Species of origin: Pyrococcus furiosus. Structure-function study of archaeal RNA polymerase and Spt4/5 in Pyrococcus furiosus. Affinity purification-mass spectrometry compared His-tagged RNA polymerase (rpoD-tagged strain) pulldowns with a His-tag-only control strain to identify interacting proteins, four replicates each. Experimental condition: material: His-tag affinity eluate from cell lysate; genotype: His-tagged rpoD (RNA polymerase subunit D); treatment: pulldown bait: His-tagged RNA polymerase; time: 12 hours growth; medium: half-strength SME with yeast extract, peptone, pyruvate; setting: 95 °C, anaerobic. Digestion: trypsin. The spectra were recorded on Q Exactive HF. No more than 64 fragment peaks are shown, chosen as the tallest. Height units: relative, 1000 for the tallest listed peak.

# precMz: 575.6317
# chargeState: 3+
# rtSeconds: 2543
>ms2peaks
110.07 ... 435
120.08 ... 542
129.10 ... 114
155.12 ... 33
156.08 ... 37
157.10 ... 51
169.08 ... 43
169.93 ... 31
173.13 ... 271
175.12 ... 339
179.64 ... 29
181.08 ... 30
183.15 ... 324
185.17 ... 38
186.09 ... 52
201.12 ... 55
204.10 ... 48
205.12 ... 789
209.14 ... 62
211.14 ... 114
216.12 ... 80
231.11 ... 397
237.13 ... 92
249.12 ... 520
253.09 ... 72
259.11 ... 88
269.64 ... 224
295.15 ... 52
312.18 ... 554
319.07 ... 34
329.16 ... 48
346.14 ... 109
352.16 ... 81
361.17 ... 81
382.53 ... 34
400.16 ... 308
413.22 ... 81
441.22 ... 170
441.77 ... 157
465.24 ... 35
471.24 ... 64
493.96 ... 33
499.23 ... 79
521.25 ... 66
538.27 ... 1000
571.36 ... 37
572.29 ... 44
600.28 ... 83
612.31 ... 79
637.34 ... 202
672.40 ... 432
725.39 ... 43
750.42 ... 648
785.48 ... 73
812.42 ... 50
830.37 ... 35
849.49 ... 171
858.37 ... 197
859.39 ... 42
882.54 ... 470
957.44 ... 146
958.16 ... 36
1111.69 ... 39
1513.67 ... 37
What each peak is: 175.12 = y1 +R; 312.18 = y2 +H; 441.22 = y3 +E; 538.27 = y4 +P; 269.64 = y4++; 637.34 = y5 +V; 750.42 = y6 +L; 849.49 = y7 +V; 295.15 = y2-NH3; 521.25 = y4-NH3; 259.11 = b2-H2O; 346.14 = b3-H2O; 858.37 = b7-H2O; 957.44 = b8-H2O; 249.12 = a2; 173.13 = int SI-CO; 201.12 = int SI; 209.14 = int HV-CO; 237.13 = int HV; 253.09 = int DH; 352.16 = int DHV; 400.16 = int FDH; 499.23 = int FDHV; 110.07 = imm(H); 120.08 = imm(F)
Best hit: EFSIFDHVLVPEHR (secure)
Formula: C80H117N21O22; Calculated mass: 1723.8682 Da; Intensity explained: 60%; Cleavages seen: 7 of 13; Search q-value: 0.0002; From protein: DNA-directed RNA polymerase subunit Rpo5 (rpo5, Q8U0M2); Position in protein: 6-19; Neutral mass: 1723.873 Da